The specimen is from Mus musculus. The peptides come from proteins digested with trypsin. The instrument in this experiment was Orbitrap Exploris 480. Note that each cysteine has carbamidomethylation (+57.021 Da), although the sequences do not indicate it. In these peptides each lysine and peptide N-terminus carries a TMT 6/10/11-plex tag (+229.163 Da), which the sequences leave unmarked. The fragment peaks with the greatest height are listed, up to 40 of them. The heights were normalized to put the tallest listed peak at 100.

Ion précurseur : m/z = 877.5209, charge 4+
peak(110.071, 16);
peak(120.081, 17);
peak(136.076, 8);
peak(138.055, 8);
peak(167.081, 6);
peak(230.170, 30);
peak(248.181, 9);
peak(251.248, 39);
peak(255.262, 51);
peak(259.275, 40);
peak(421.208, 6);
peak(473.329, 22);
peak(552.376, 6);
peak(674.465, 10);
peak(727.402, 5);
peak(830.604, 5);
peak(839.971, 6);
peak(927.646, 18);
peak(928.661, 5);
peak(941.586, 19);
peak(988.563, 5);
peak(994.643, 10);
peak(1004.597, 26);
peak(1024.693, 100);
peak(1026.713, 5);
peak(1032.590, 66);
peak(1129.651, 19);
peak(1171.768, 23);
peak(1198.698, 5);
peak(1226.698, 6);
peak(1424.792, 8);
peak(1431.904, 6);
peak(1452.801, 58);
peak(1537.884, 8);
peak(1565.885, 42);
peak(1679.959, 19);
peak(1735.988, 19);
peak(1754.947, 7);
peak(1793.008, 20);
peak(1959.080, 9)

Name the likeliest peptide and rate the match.
  SKPTCPPPELLGGPSVFIFPPKPK | 99%

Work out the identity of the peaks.
1024.69  y5
1032.59  b5
1452.80  b9
1565.89  b10
230.17  intact tag
1004.60  a5
1171.77  y6
473.33  y2
1793.01  b13
1129.65  b6
1735.99  b12
927.65  y4
120.08  Imm-F
674.47  b2
1959.08  b15-H2O
1424.79  a9
1537.88  a10
1226.70  b7
421.21  PPPE internal
552.38  PPK internal
1431.90  y8
839.97  b11++
1198.70  a7

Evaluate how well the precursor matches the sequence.
The computed m/z is 877.5209; the error is therefore 0.0 ppm.

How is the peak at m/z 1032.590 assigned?
Peak m/z 1032.590 -> b5: the first 5 residues (SKPTC), charge 1+.

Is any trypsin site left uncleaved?
The peptide contains none.

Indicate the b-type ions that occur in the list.
b2, b5, b6, b7, b9, b10, b11, b12 and b13.